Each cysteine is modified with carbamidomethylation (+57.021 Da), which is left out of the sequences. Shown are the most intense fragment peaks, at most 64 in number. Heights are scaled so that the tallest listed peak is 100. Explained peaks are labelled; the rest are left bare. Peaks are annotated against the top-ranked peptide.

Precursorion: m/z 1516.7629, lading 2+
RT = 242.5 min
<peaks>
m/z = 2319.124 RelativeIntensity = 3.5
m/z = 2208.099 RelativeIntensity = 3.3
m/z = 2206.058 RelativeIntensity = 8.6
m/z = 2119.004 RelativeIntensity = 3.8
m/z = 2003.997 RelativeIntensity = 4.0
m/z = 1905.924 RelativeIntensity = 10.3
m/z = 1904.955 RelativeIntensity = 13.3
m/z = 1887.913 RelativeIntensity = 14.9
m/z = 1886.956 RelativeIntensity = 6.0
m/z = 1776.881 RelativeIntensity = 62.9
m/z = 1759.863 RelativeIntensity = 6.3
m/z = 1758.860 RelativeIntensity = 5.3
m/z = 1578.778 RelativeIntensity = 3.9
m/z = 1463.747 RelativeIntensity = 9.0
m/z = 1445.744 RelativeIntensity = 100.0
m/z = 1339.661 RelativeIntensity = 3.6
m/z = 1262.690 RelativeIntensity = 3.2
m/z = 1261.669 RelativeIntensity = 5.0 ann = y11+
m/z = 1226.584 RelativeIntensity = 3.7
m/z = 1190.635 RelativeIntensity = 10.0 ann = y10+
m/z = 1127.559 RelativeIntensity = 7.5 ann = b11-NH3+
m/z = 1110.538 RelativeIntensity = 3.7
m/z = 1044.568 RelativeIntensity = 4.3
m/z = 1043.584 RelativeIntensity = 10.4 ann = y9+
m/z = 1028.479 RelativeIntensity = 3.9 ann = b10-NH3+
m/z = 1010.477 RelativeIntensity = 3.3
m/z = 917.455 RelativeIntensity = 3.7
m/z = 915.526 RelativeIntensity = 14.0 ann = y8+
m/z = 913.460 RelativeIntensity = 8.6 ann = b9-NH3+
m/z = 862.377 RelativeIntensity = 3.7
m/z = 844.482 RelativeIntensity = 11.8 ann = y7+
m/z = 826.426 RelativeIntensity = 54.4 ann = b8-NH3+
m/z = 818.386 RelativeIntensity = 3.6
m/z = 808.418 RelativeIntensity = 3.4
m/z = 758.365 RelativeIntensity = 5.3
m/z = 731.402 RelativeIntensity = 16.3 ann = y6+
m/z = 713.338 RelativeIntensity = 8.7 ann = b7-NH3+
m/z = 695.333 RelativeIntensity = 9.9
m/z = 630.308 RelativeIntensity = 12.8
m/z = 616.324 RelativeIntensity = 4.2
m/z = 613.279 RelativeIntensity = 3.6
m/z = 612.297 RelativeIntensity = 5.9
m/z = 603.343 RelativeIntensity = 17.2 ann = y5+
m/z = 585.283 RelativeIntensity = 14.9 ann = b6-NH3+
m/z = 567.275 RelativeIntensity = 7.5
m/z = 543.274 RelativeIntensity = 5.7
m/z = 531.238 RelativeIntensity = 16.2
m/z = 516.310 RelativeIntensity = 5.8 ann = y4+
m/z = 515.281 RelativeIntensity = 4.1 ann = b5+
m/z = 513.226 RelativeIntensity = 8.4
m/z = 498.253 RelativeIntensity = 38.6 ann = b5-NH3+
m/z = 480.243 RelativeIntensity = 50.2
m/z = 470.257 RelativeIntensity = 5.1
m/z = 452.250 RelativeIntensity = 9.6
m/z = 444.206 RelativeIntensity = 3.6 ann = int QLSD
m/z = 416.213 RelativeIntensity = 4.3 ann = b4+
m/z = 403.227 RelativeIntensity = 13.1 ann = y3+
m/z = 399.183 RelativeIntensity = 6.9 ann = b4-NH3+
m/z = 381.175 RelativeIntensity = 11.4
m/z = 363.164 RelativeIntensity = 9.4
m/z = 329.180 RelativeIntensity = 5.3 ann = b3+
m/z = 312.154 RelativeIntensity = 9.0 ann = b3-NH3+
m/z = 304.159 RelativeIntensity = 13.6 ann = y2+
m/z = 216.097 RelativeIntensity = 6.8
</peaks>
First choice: QVTSVSQLSDVQPTDWAFQALQSLVER
Match confidence: 0.99
Monoisotopic mass: 3031.5251 Da; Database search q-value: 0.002; Neutral mass: 3031.511 Da; Specificity: one end was not made by the enzyme

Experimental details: Protein digestion was performed with trypsin. Setup: Q Exactive, HCD.